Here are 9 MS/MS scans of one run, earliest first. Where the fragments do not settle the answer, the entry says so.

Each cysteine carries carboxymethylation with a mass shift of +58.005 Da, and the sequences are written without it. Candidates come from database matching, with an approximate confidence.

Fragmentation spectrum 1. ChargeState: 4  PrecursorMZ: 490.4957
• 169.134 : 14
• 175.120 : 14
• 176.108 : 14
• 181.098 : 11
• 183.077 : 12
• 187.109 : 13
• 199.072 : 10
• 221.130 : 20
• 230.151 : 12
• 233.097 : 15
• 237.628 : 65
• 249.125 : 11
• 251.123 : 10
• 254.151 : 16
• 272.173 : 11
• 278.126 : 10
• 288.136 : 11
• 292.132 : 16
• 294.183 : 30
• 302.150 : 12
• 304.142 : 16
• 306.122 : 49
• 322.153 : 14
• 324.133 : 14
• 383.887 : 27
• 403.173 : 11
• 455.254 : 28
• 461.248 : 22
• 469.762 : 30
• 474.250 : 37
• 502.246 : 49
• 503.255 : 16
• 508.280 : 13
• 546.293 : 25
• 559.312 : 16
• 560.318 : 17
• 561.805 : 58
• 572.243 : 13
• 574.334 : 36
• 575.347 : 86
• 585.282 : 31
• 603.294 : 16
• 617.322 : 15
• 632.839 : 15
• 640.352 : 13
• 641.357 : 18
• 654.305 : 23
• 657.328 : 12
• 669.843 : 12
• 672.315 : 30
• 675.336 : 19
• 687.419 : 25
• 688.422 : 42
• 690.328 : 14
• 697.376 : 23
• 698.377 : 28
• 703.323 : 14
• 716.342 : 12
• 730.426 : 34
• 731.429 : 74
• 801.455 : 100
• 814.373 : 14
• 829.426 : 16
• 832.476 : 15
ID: EGHPVTSEPSHPEPAIFK (confidence 0.90)
Molecular formula: C88H131N23O28
Mass error: +0.2 ppm
Fragment annotation:
- 294.183: y2
- 302.150: b6-H2O 2+
- 304.142: int PSH-H2O
- 306.122: b3-H2O
- 322.153: int PSH
- 324.133: b3
- 403.173: b4-H2O
- 461.248: y8-NH3 2+
- 469.762: y8 2+
- 502.246: b5-H2O
- 508.280: int PEPAI
- 561.805: y10 2+
- 603.294: b6-H2O
- 617.322: y11-H2O 2+
- 669.843: y12 2+
- 690.328: b7-H2O
- 801.455: y7

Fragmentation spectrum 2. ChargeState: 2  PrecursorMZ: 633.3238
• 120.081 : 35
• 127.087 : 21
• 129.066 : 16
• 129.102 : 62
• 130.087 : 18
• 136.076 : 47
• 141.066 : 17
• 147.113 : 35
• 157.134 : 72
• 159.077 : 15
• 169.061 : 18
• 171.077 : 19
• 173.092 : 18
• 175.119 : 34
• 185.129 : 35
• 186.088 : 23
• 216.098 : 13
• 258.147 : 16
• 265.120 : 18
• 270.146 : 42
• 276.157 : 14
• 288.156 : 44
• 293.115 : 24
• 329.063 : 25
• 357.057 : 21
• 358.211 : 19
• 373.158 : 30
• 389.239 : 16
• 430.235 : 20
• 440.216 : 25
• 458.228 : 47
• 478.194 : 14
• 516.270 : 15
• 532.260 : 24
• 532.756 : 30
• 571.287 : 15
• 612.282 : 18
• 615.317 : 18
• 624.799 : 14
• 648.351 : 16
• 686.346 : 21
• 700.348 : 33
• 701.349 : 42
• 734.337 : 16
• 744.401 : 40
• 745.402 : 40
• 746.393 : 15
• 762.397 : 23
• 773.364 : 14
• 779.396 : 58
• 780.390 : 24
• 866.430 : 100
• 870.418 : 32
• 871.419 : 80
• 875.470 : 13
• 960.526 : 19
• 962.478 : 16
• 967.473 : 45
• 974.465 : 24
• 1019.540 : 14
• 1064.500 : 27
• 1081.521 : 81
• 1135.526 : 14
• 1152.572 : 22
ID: LANTSFNEIEK (confidence 0.99)
Molecular formula: C55H88N14O20
Mass error: +2.5 ppm
Fragment annotation:
- 120.081: immonium F
- 129.102: y1-H2O
- 130.087: y1-NH3
- 147.113: y1
- 157.134: a2
- 185.129: b2
- 258.147: y2-H2O
- 276.157: y2
- 389.239: y3
- 478.194: int SFNE
- 532.260: y9-H2O 2+
- 532.756: y9-NH3 2+
- 779.396: y6
- 866.430: y7
- 967.473: y8
- 1064.500: y9-NH3
- 1081.521: y9
- 1135.526: y10-NH3
- 1152.572: y10

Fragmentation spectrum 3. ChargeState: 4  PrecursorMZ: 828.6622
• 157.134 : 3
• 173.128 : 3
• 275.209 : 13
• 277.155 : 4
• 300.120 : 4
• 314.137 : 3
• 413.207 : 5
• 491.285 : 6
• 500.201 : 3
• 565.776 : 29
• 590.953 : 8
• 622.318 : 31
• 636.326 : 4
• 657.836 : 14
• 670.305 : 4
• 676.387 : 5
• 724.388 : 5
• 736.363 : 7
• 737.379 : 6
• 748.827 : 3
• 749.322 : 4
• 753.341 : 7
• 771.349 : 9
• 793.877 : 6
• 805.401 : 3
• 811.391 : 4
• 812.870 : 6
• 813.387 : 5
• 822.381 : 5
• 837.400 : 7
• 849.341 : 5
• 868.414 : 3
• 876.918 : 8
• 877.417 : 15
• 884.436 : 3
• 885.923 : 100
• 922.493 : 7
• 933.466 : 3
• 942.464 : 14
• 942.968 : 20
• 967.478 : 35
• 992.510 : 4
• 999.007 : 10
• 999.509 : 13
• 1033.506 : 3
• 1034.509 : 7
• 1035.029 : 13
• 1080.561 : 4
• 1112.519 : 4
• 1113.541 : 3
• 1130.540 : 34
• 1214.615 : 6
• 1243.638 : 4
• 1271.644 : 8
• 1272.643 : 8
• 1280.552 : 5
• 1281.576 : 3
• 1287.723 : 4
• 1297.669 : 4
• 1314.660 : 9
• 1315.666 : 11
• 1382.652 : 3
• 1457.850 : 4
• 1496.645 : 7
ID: [Acetyl]-LWTCHLIYLAIFCAGSQPNSKPSVFVMK (confidence 0.60); else something unlisted (confidence 0.40)
Fragment annotation:
- 565.776: b8 2+
- 622.318: b9 2+
- 657.836: b10 2+
- 868.414: b13 2+
- 942.968: y17 2+
- 967.478: b7
- 999.509: y18 2+
- 1035.029: y19 2+
- 1112.519: b8-H2O
- 1130.540: b8
- 1243.638: b9
- 1314.660: b10
- 1315.666: b10 M+1

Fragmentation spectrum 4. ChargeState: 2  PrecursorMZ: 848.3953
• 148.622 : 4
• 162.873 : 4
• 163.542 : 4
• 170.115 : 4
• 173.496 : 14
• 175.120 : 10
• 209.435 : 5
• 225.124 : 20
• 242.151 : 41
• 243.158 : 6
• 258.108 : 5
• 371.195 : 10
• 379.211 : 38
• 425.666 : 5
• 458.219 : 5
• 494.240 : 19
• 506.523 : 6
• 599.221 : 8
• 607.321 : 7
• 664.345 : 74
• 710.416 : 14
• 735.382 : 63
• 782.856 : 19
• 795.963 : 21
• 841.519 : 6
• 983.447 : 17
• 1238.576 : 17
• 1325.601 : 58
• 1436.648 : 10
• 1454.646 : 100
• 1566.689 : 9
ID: LQESSCTHLLGFM[Oxidation]R (confidence 0.90)
Molecular formula: C71H114N20O24S2
Mass error: +0.2 ppm
Fragment annotation:
- 175.120: y1
- 225.124: b2-NH3
- 242.151: b2
- 258.108: int QE
- 371.195: b3
- 735.382: y6-NH3
- 782.856: y13-H2O 2+
- 1238.576: y10
- 1325.601: y11
- 1454.646: y12

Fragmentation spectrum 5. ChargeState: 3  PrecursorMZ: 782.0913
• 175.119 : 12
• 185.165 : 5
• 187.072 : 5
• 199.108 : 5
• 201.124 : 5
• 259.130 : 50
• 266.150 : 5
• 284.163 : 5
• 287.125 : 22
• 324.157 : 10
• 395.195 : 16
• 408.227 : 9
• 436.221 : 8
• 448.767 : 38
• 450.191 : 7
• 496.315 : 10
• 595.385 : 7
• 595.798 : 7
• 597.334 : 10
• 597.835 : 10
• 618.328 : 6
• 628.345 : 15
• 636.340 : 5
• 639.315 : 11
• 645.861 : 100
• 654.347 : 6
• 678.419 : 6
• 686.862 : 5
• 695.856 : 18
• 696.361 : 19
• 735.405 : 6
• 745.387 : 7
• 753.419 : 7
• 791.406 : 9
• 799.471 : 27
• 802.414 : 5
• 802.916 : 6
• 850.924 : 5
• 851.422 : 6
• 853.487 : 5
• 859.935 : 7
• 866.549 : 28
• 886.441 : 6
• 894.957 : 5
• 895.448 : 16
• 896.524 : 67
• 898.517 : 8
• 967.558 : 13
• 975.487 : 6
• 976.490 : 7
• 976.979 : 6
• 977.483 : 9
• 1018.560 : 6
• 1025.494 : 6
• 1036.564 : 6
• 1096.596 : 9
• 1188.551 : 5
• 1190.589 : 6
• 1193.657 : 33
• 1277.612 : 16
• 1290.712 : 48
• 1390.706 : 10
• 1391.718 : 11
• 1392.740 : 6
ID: EGAPVSIVVTTPPEAPPALETLR (confidence 0.90)
Molecular formula: C105H174N26O34
Mass error: -7.0 ppm
Fragment annotation:
- 175.119: y1
- 187.072: b2
- 199.108: int TP
- 201.124: int SI
- 266.150: int APP
- 284.163: int PVS
- 324.157: int PPE
- 395.195: int PPEA
- 436.221: b5-H2O
- 448.767: y8 2+
- 496.315: int PVSIV
- 595.385: int PVSIVV
- 597.334: y11 2+
- 597.835: y11 2+ M+1
- 636.340: b7-H2O
- 645.861: y12 2+
- 654.347: b7
- 735.405: b8-H2O
- 753.419: b8
- 799.471: y7
- 896.524: y8
- 967.558: y9
- 1036.564: b11-H2O
- 1096.596: y10
- 1193.657: y11
- 1290.712: y12

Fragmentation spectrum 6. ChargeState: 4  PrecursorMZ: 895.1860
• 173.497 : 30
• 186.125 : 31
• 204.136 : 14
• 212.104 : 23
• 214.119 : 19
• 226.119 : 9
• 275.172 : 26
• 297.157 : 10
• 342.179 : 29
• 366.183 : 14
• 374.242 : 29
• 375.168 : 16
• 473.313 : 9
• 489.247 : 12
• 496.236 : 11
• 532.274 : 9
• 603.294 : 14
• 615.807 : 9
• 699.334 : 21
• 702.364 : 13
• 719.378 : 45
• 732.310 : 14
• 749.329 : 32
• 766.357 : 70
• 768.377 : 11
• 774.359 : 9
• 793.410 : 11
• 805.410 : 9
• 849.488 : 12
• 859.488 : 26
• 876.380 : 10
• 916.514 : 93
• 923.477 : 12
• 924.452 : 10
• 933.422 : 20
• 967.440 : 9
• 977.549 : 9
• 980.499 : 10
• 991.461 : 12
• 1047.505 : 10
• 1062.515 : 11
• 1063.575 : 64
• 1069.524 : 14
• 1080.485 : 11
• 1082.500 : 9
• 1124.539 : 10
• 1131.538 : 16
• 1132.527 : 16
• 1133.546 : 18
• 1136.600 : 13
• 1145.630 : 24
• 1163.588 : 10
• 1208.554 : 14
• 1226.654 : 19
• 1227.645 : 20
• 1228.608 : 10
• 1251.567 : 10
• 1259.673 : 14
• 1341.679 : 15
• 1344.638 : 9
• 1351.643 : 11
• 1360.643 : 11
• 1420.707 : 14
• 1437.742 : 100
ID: NVQFNYPQASVTDVTQNSFPNYFGGSEIVVAGK (confidence 0.99)
Molecular formula: C161H237N41O52
Mass error: -0.3 ppm
Fragment annotation:
- 186.125: a2
- 204.136: y2
- 212.104: int PN
- 214.119: b2
- 226.119: int PQ
- 275.172: y3
- 297.157: int PQA
- 342.179: b3
- 374.242: y4
- 375.168: int NYP
- 473.313: y5
- 489.247: b4
- 603.294: b5
- 719.378: y14 2+
- 749.329: b6-NH3
- 766.357: b6
- 859.488: y9
- 916.514: y10
- 991.461: b8
- 1062.515: b9
- 1063.575: y11
- 1131.538: b10-H2O
- 1132.527: b10-NH3
- 1226.654: y12
- 1420.707: y14-NH3
- 1437.742: y14

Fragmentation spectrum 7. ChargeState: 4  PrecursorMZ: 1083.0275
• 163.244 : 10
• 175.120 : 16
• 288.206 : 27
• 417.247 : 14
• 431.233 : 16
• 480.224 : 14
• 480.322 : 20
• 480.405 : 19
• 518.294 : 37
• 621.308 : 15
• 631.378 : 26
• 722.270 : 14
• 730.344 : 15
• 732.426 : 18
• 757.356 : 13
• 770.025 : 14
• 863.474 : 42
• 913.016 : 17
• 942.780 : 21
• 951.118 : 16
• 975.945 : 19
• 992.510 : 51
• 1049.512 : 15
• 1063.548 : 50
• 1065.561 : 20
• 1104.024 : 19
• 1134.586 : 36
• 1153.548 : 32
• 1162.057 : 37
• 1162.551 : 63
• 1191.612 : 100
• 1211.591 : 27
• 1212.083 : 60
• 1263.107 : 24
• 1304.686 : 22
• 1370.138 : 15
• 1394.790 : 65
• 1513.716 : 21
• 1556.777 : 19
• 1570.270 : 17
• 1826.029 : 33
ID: NREELDKYWSQQIEESTSVVTSQSAEIGAAEMTLTELR (confidence 0.90)
Molecular formula: C183H294N50O69S
Mass error: +1.3 ppm
Fragment annotation:
- 175.120: y1
- 288.206: y2
- 417.247: y3
- 518.294: y4
- 631.378: y5
- 732.426: y6
- 757.356: b6
- 863.474: y7
- 992.510: y8
- 1063.548: y9
- 1134.586: y10
- 1153.548: b19-NH3 2+
- 1162.057: b19 2+
- 1162.551: b19 2+ M+1
- 1191.612: y11
- 1211.591: b20 2+
- 1212.083: b20 2+ M+1
- 1304.686: y12

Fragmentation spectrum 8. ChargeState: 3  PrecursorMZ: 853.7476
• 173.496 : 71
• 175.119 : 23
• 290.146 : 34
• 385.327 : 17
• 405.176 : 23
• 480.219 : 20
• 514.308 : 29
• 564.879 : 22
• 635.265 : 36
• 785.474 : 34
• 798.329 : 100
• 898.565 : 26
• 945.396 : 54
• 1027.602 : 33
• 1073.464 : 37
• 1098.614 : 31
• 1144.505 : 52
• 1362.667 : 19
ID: RPLFTLGIEATSEAQFYTEDDR (confidence 0.99)
Molecular formula: C113H171N29O39
Mass error: -3.1 ppm
Fragment annotation:
- 175.119: y1
- 290.146: y2
- 405.176: y3
- 514.308: b4
- 635.265: y5
- 785.474: b7
- 798.329: y6
- 898.565: b8
- 945.396: y7
- 1027.602: b9
- 1073.464: y8
- 1098.614: b10
- 1144.505: y9

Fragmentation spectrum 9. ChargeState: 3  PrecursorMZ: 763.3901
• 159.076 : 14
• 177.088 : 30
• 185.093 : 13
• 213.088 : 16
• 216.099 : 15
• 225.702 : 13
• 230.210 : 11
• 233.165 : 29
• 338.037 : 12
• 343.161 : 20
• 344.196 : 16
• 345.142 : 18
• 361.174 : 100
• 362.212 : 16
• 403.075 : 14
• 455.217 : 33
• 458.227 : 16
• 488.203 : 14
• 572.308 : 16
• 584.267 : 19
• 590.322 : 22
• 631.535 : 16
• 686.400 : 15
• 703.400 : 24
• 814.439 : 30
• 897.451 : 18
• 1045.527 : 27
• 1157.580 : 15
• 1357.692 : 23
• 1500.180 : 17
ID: FLTIDIEPDIEALLSQEPSSA (confidence 0.90)
Molecular formula: C102H162N22O37
Mass error: +0.6 ppm
Fragment annotation:
- 159.076: y2-H2O
- 177.088: y2
- 185.093: int PS
- 213.088: int PD
- 216.099: int SQ
- 233.165: a2
- 343.161: y4-H2O
- 344.196: b3-H2O
- 345.142: int SQE
- 361.174: y4
- 362.212: b3
- 455.217: int DIEP
- 458.227: int LSQE
- 572.308: b5-H2O
- 590.322: b5
- 703.400: b6
- 814.439: b7-H2O
- 1357.692: b12

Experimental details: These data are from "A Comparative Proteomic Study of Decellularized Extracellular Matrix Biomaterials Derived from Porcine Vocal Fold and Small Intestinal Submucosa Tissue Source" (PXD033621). Species sampled: Sus scrofa. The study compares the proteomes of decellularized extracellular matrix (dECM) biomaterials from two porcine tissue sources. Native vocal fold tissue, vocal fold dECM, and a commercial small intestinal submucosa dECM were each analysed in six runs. The sample: material: vocal fold; treatment: decellularized. Digestion protease: trypsin. Source instrument: Orbitrap Fusion.